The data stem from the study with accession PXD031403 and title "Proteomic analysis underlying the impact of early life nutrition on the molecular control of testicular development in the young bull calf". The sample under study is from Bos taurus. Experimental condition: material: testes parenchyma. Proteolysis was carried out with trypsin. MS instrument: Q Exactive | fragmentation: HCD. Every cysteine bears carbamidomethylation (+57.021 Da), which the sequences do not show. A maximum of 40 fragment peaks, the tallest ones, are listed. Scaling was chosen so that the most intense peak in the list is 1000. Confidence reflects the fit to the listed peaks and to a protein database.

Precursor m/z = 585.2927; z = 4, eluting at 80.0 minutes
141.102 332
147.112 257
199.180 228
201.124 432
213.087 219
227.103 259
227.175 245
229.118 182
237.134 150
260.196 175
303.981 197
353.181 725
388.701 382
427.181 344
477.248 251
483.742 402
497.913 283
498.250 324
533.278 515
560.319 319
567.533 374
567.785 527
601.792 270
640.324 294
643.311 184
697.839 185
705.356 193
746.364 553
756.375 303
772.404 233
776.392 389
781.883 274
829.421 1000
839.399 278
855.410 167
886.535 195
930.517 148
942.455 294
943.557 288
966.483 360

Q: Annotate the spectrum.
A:
147.11 y1
260.20 y2
560.32 y4
772.40 y6
829.42 y7
966.48 y8
483.74 y8 2+
533.28 y9 2+
640.32 y11 2+
697.84 y12 2+
746.36 y13 2+
497.91 y13 3+
781.88 y14 2+
839.40 y15 2+
643.31 y17 3+
756.38 y20 3+
567.53 y20 4+
776.39 b7
388.70 b7 2+
141.10 a2
201.12 internal-LD-CO
213.09 internal-PD
227.10 internal-PE
229.12 internal-LD
237.13 internal-VH
427.18 internal-PDVD
477.25 internal-PEIH
705.36 internal-PEIHLD
498.25 y13 3+ M+1
567.79 y20 4+ M+1

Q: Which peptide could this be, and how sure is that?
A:
1. APEIHLDAPDVDVHGPDWNLK | very strong